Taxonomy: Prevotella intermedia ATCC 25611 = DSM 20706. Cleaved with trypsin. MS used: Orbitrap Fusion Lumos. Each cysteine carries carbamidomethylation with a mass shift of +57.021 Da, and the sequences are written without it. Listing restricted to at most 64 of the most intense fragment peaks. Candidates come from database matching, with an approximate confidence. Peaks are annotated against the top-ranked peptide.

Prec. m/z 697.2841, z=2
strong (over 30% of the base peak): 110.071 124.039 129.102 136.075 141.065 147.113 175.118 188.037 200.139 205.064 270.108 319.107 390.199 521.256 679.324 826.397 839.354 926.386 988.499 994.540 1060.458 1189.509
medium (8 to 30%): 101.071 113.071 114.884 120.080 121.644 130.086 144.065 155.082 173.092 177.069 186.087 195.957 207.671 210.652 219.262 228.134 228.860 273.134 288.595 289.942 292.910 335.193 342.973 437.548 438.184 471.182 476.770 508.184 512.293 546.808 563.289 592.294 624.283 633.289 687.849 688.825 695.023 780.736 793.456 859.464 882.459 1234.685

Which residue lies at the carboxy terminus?
That is lysine (K).

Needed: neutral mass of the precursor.
Applying (m/z − 1.00728) × 2 yields 1392.554 Da.

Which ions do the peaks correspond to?
y1 +K (147.113) | y3 +ST (335.193) | y5 +GE (521.256) | y6 +A (592.294) | y7 +S (679.324) | y8 +F (826.397) | y10 +SM[+15.9949] (1060.458) | y11 +E (1189.509) | b2 +GM[+15.9949] (205.064) | y1-H2O (129.102) | y1-NH3 (130.086) | b2-CH4SO (141.065) | b3-CH4SO (270.108) | a2 (177.069) | imm F (120.080)

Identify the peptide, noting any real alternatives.
GM[+15.9949]ESM[+15.9949]FSAGESTK
Estimated confidence: firm

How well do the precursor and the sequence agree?
From the calculated m/z, 697.2841, an error of -0.1 ppm follows.

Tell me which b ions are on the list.
b2.

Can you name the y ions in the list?
y1, y3, y5, y6, y7, y8, y10 and y11.

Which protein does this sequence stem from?
ATP-dependent zinc metalloprotease FtsH (ftsH, A0A2G9IGA4), residues 36 to 48.